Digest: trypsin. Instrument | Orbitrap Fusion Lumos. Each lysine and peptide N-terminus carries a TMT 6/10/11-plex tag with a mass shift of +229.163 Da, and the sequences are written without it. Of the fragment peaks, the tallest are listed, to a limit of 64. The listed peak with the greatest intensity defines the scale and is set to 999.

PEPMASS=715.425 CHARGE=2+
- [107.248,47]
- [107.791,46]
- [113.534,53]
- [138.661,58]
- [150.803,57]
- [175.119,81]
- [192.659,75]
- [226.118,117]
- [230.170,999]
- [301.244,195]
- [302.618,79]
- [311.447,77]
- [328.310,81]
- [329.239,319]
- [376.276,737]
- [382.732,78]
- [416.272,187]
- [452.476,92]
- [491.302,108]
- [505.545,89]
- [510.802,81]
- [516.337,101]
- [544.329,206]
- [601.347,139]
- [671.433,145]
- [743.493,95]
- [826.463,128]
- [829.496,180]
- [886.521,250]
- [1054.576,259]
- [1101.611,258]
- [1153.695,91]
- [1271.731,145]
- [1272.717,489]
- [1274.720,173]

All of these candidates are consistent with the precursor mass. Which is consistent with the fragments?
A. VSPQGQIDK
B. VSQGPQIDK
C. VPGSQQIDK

B - VSQGPQIDK. Ion matches (b and y): 7 for A, 11 for B and 6 for C.

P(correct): 0.99
Fragment assignments:
226.118: PQ internal
230.170: tag ion
301.244: a1
329.239: b1
376.276: y1
416.272: b2
491.302: y2
516.337: a3
544.329: b3
601.347: b4
826.463: b6
829.496: y5
886.521: y6
1054.576: b8
1101.611: y8